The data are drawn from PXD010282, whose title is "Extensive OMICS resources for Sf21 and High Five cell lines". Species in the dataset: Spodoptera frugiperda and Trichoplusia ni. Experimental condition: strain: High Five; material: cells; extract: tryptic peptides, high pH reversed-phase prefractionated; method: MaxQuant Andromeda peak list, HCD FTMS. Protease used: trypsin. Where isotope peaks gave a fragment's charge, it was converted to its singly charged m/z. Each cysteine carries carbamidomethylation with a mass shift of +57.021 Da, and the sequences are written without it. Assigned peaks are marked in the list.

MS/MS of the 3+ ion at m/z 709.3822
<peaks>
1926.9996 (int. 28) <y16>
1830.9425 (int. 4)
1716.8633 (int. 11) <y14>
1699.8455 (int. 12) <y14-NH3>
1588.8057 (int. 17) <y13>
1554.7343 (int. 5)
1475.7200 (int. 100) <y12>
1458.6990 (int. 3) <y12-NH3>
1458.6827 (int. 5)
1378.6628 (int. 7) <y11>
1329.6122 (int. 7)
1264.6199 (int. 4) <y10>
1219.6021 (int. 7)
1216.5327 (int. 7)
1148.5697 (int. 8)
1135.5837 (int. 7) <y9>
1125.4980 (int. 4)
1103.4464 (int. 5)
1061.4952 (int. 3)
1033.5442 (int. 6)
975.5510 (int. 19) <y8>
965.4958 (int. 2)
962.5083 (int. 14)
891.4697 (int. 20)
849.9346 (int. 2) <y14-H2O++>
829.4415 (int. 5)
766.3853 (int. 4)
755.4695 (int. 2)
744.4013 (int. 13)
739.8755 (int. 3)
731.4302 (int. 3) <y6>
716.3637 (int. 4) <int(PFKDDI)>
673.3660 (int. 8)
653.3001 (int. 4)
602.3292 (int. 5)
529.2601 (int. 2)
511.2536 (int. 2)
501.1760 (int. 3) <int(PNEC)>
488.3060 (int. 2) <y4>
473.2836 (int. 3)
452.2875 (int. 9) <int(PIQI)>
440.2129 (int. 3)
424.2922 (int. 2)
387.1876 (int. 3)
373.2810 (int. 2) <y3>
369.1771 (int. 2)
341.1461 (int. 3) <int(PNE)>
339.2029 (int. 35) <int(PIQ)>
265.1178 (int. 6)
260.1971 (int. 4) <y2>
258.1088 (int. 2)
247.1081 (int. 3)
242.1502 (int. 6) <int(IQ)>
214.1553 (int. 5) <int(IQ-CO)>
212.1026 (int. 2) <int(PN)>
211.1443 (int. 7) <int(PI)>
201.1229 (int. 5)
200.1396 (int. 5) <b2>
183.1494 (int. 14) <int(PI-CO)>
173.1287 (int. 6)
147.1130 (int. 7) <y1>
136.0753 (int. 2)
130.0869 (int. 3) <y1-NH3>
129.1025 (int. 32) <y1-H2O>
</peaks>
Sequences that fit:
  AKPIQIPNECPFKDDILK (0.99)
Mods: only the fixed ones | Elemental formula: C96H156N24O28S | Monoisotopic mass: 2125.1242 Da | Backbone bonds with an ion: 13 of 17 | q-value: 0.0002 | Observed mass: 2125.125 Da